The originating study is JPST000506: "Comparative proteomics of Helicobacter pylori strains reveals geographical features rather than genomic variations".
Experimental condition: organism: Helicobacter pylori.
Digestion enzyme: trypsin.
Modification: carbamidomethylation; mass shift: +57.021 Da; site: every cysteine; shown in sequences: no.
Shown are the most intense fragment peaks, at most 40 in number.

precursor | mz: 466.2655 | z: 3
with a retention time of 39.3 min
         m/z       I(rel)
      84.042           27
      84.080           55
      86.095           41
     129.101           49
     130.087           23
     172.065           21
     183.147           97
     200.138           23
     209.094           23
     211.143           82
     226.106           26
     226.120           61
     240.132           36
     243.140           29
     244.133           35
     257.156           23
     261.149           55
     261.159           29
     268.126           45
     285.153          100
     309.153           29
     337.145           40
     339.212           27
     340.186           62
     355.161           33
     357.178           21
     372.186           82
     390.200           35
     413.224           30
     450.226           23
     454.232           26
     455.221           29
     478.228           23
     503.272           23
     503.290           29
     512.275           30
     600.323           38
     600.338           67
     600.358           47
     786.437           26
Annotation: 285.153 b3, 183.147 int(PL-CO), 372.186 y3-H2O, 211.143 int(PL), 600.338 y5, 340.186 int(PLE), 84.080 imm. K-NH3, 129.101 y1-H2O, 268.126 b3-NH3, 86.095 imm. L/I, 390.200 y3, 244.133 y2-NH3, 512.275 b5, 413.224 b4, 243.140 y4-H2O²⁺, 261.159 y2, 503.290 y4, 84.042 imm. E-H2O, 454.232 int(PLEN), 786.437 y7, 257.156 a3, 130.087 y1-NH3, 172.065 b2, 357.178 int(LEN)
ID: NGLQVVSVPLENK (confidence 0.99)
Modified residues: none | Formula: C61H105N17O20 | Calculated mass: 1395.7722 Da | Precursor error: +1.8 ppm | Matched intensity: 66% | Backbone bonds with an ion: 9 of 12 | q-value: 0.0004 | From protein: Zinc protease PqqE (pqqE, O25656) | Position in protein: 40-52 | Order taken from the database: N1-G2, S7-V8, N12-K13